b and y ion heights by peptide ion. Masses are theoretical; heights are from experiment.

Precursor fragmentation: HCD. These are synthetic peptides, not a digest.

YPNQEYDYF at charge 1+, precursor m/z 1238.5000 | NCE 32
mz=261.1234 rel=46 ion=b2
mz=329.1496 rel=17 ion=y2
mz=375.1663 rel=58 ion=b3
mz=503.2249 rel=54 ion=b4
mz=632.2675 rel=100 ion=b5
mz=795.3308 rel=15 ion=b6
mz=910.3577 rel=71 ion=b7

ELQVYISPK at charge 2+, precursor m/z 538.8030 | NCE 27
mz=147.1128 rel=3 ion=y1
mz=243.1339 rel=10 ion=b2
mz=244.1656 rel=23 ion=y2
mz=304.1761 rel=3 ion=y5^2
mz=331.1976 rel=58 ion=y3
mz=353.7103 rel=1 ion=y6^2
mz=371.1925 rel=12 ion=b3
mz=417.7396 rel=8 ion=y7^2
mz=444.2816 rel=22 ion=y4
mz=470.2609 rel=3 ion=b4
mz=474.2816 rel=2 ion=y8^2
mz=607.3450 rel=100 ion=y5
mz=633.3243 rel=2 ion=b5
mz=706.4134 rel=65 ion=y6
mz=746.4083 rel=1 ion=b6
mz=833.4404 rel=1 ion=b7
mz=834.4720 rel=47 ion=y7
mz=947.5560 rel=1 ion=y8

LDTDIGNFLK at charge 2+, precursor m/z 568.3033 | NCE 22
mz=147.1128 rel=15 ion=y1
mz=229.1183 rel=98 ion=b2
mz=260.1969 rel=7 ion=y2
mz=330.1660 rel=21 ion=b3
mz=346.2105 rel=1 ion=y6^2
mz=407.2653 rel=6 ion=y3
mz=445.1929 rel=30 ion=b4
mz=454.2478 rel=33 ion=y8^2
mz=511.7613 rel=2 ion=y9^2
mz=521.3082 rel=6 ion=y4
mz=558.2770 rel=27 ion=b5
mz=578.3297 rel=98 ion=y5
mz=615.2985 rel=3 ion=b6
mz=691.4138 rel=37 ion=y6
mz=729.3414 rel=2 ion=b7
mz=806.4407 rel=32 ion=y7
mz=876.4098 rel=4 ion=b8
mz=907.4883 rel=100 ion=y8
mz=989.4938 rel=4 ion=b9
mz=1022.5153 rel=31 ion=y9

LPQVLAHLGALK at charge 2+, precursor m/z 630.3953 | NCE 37
mz=147.1128 rel=46 ion=y1
mz=211.1441 rel=30 ion=b2
mz=260.1969 rel=30 ion=y2
mz=319.7029 rel=4 ion=y6^2
mz=331.2340 rel=10 ion=y3
mz=339.2027 rel=32 ion=b3
mz=380.2292 rel=9 ion=b7^2
mz=388.2554 rel=54 ion=y4
mz=411.7634 rel=3 ion=y8^2
mz=438.2711 rel=37 ion=b4
mz=461.2976 rel=6 ion=y9^2
mz=465.2820 rel=9 ion=b9^2
mz=500.8005 rel=6 ion=b10^2
mz=501.3395 rel=56 ion=y5
mz=525.3269 rel=7 ion=y10^2
mz=551.3552 rel=5 ion=b5
mz=573.8533 rel=71 ion=y11^2
mz=622.3923 rel=5 ion=b6
mz=638.3984 rel=66 ion=y6
mz=709.4355 rel=76 ion=y7
mz=759.4512 rel=13 ion=b7
mz=822.5196 rel=100 ion=y8
mz=872.5353 rel=3 ion=b8
mz=921.5880 rel=98 ion=y9
mz=929.5567 rel=3 ion=b9
mz=1000.5938 rel=14 ion=b10
mz=1049.6466 rel=34 ion=y10
mz=1146.6993 rel=10 ion=y11

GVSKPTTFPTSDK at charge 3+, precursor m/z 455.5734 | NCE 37
mz=147.1128 rel=27 ion=y1
mz=157.0972 rel=16 ion=b2
mz=244.1292 rel=6 ion=b3
mz=262.1397 rel=22 ion=y2
mz=274.1397 rel=33 ion=y5^2
mz=347.6740 rel=1 ion=y6^2
mz=349.1718 rel=40 ion=y3
mz=372.2242 rel=4 ion=b4
mz=450.2195 rel=44 ion=y4
mz=469.2769 rel=4 ion=b5
mz=547.2722 rel=100 ion=y5
mz=570.3246 rel=4 ion=b6
mz=671.3723 rel=17 ion=b7
mz=694.3406 rel=10 ion=y6
mz=795.3883 rel=6 ion=y7
mz=818.4407 rel=2 ion=b8
mz=896.4360 rel=6 ion=y8
mz=993.4888 rel=11 ion=y9

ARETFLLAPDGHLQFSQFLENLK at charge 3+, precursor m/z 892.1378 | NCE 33
mz=147.1128 rel=11 ion=y1
mz=260.1969 rel=12 ion=y2
mz=374.2398 rel=14 ion=y3
mz=416.2398 rel=3 ion=b7^2
mz=458.2358 rel=3 ion=b4
mz=503.2824 rel=12 ion=y4
mz=605.3042 rel=6 ion=b5
mz=616.3665 rel=7 ion=y5
mz=654.8384 rel=32 ion=b12^2
mz=711.3804 rel=19 ion=b13^2
mz=718.3882 rel=18 ion=b6
mz=763.4349 rel=6 ion=y6
mz=775.4097 rel=16 ion=b14^2
mz=780.9121 rel=4 ion=y13^2
mz=831.4723 rel=24 ion=b7
mz=848.9439 rel=9 ion=b15^2
mz=886.9520 rel=7 ion=y15^2
mz=892.4600 rel=100 ion=b16^2
mz=902.5094 rel=48 ion=b8
mz=922.4705 rel=5 ion=y16^2
mz=956.4892 rel=16 ion=b17^2
mz=978.5255 rel=12 ion=y8
mz=1030.0234 rel=14 ion=b18^2
mz=1086.5654 rel=5 ion=b19^2
mz=1114.5891 rel=19 ion=b10
mz=1125.5939 rel=16 ion=y9
mz=1151.0868 rel=5 ion=b20^2
mz=1171.6106 rel=26 ion=b11
mz=1208.1083 rel=3 ion=b21^2
mz=1253.6525 rel=18 ion=y10
mz=1308.6696 rel=4 ion=b12
mz=1366.7366 rel=11 ion=y11
mz=1421.7535 rel=3 ion=b13

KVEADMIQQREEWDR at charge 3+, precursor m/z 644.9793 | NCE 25
mz=175.1190 rel=15 ion=y1
mz=228.1707 rel=8 ion=b2
mz=357.2133 rel=3 ion=b3
mz=428.2504 rel=1 ion=b4
mz=445.7094 rel=1 ion=y6^2
mz=476.2252 rel=3 ion=y3
mz=543.2773 rel=5 ion=b5
mz=573.7679 rel=3 ion=y8^2
mz=605.2678 rel=1 ion=y4
mz=630.3100 rel=5 ion=y9^2
mz=674.3178 rel=1 ion=b6
mz=695.8303 rel=21 ion=y10^2
mz=729.3563 rel=3 ion=b12^2
mz=734.3104 rel=1 ion=y5
mz=753.3437 rel=11 ion=y11^2
mz=787.4019 rel=1 ion=b7
mz=788.8622 rel=20 ion=y12^2
mz=853.3835 rel=100 ion=y13^2
mz=879.9094 rel=10 ion=b14^2
mz=902.9178 rel=62 ion=y14^2
mz=915.4604 rel=1 ion=b8

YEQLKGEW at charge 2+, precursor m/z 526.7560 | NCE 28
mz=205.0972 rel=100 ion=y1
mz=293.1132 rel=69 ion=b2
mz=334.1397 rel=2 ion=y2
mz=391.1612 rel=2 ion=y3
mz=421.1718 rel=24 ion=b3
mz=519.2562 rel=30 ion=y4
mz=534.2559 rel=29 ion=b4
mz=632.3402 rel=41 ion=y5
mz=662.3508 rel=3 ion=b5
mz=719.3723 rel=5 ion=b6
mz=760.3988 rel=77 ion=y6
mz=848.4149 rel=36 ion=b7
mz=889.4414 rel=43 ion=y7

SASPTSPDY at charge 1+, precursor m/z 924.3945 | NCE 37
mz=159.0764 rel=15 ion=b2
mz=182.0812 rel=6 ion=y1
mz=246.1084 rel=14 ion=b3
mz=297.1081 rel=29 ion=y2
mz=343.1612 rel=3 ion=b4
mz=394.1609 rel=100 ion=y3
mz=444.2089 rel=3 ion=b5
mz=481.1929 rel=24 ion=y4
mz=531.2409 rel=2 ion=b6
mz=679.2933 rel=6 ion=y6
mz=766.3254 rel=1 ion=y7

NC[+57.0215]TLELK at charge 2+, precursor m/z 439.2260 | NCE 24
mz=147.1128 rel=28 ion=y1
mz=260.1969 rel=54 ion=y2
mz=275.0808 rel=48 ion=b2
mz=376.1285 rel=5 ion=b3
mz=382.2046 rel=26 ion=y6^2
mz=389.2395 rel=20 ion=y3
mz=489.2126 rel=1 ion=b4
mz=502.3235 rel=39 ion=y4
mz=603.3712 rel=100 ion=y5
mz=618.2552 rel=5 ion=b5
mz=763.4019 rel=25 ion=y6

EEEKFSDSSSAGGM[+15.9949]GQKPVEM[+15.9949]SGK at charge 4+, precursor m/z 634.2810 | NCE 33
mz=147.1128 rel=4 ion=y1
mz=204.1343 rel=7 ion=y2
mz=259.0925 rel=6 ion=b2
mz=291.1663 rel=11 ion=y3
mz=382.1864 rel=5 ion=y7^2
mz=388.1351 rel=1 ion=b3
mz=408.5302 rel=2 ion=y11^3
mz=427.5373 rel=2 ion=y12^3
mz=438.2017 rel=6 ion=y4
mz=446.2339 rel=4 ion=y8^2
mz=446.5445 rel=1 ion=y13^3
mz=470.2235 rel=6 ion=y14^3
mz=476.6984 rel=1 ion=b8^2
mz=499.2342 rel=3 ion=y15^3
mz=516.2300 rel=6 ion=b4
mz=538.7739 rel=9 ion=y10^2
mz=567.2443 rel=13 ion=y5
mz=612.2916 rel=6 ion=y11^2
mz=640.8023 rel=20 ion=y12^2
mz=663.2985 rel=2 ion=b5
mz=666.3127 rel=3 ion=y6
mz=669.3130 rel=100 ion=y13^2
mz=704.8316 rel=49 ion=y14^2
mz=748.3476 rel=41 ion=y15^2
mz=750.3304 rel=3 ion=b6
mz=759.3438 rel=2 ion=y22^3
mz=763.3655 rel=37 ion=y7
mz=791.8636 rel=13 ion=y16^2
mz=835.3796 rel=4 ion=y17^2
mz=865.3574 rel=5 ion=b7
mz=891.4604 rel=7 ion=y8
mz=936.4091 rel=1 ion=y19^2
mz=952.3894 rel=3 ion=b8
mz=1009.9434 rel=2 ion=y20^2
mz=1039.4215 rel=1 ion=b9
mz=1076.5405 rel=3 ion=y10

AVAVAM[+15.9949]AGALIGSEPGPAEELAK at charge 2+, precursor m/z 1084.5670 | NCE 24
mz=147.1128 rel=4 ion=y1
mz=171.1128 rel=3 ion=b2
mz=218.1499 rel=8 ion=y2
mz=242.1499 rel=12 ion=b3
mz=331.2340 rel=7 ion=y3
mz=341.2183 rel=8 ion=b4
mz=412.2554 rel=9 ion=b5
mz=460.2766 rel=7 ion=y4
mz=559.2908 rel=14 ion=b6
mz=589.3192 rel=5 ion=y5
mz=630.3279 rel=25 ion=b7
mz=687.3494 rel=13 ion=b8
mz=757.4091 rel=6 ion=y7
mz=758.3865 rel=35 ion=b9
mz=805.4252 rel=1 ion=y17^2
mz=814.4305 rel=11 ion=y8
mz=871.4706 rel=50 ion=b10
mz=878.9429 rel=3 ion=y18^2
mz=911.4833 rel=97 ion=y9
mz=914.4615 rel=5 ion=y19^2
mz=963.9957 rel=2 ion=y20^2
mz=984.5547 rel=42 ion=b11
mz=999.5142 rel=3 ion=y21^2
mz=1040.5259 rel=12 ion=y10
mz=1041.5762 rel=10 ion=b12
mz=1127.5579 rel=19 ion=y11
mz=1184.5793 rel=100 ion=y12
mz=1257.6508 rel=9 ion=b14
mz=1297.6635 rel=39 ion=y13
mz=1354.7035 rel=1 ion=b15
mz=1410.7474 rel=19 ion=y14
mz=1411.7250 rel=15 ion=b16
mz=1481.7845 rel=7 ion=y15
mz=1538.8060 rel=18 ion=y16
mz=1579.8148 rel=1 ion=b18
mz=1609.8431 rel=10 ion=y17
mz=1708.8574 rel=1 ion=b19
mz=1756.8785 rel=4 ion=y18
mz=1827.9156 rel=3 ion=y19
mz=1837.9000 rel=1 ion=b20
mz=1950.9841 rel=1 ion=b21

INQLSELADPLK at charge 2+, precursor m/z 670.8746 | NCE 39
mz=147.1128 rel=22 ion=y1
mz=228.1343 rel=24 ion=b2
mz=260.1969 rel=12 ion=y2
mz=356.1928 rel=24 ion=b3
mz=357.2496 rel=100 ion=y3
mz=469.2769 rel=2 ion=b4
mz=472.2766 rel=15 ion=y4
mz=543.3137 rel=13 ion=y5
mz=656.3978 rel=14 ion=y6
mz=685.3515 rel=1 ion=b6
mz=785.4404 rel=7 ion=y7
mz=872.4724 rel=31 ion=y8
mz=985.5565 rel=14 ion=y9
mz=1113.6150 rel=3 ion=y10
mz=1227.6580 rel=2 ion=y11

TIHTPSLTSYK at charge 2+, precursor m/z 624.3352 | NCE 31
mz=147.1128 rel=24 ion=y1
mz=215.1390 rel=6 ion=b2
mz=310.1761 rel=9 ion=y2
mz=352.1979 rel=45 ion=b3
mz=397.2082 rel=8 ion=y3
mz=453.2456 rel=21 ion=b4
mz=517.2693 rel=81 ion=y9^2
mz=573.8113 rel=3 ion=y10^2
mz=698.3719 rel=6 ion=y6
mz=795.4247 rel=100 ion=y7
mz=896.4724 rel=57 ion=y8
mz=1033.5312 rel=29 ion=y9
mz=1101.5575 rel=2 ion=b10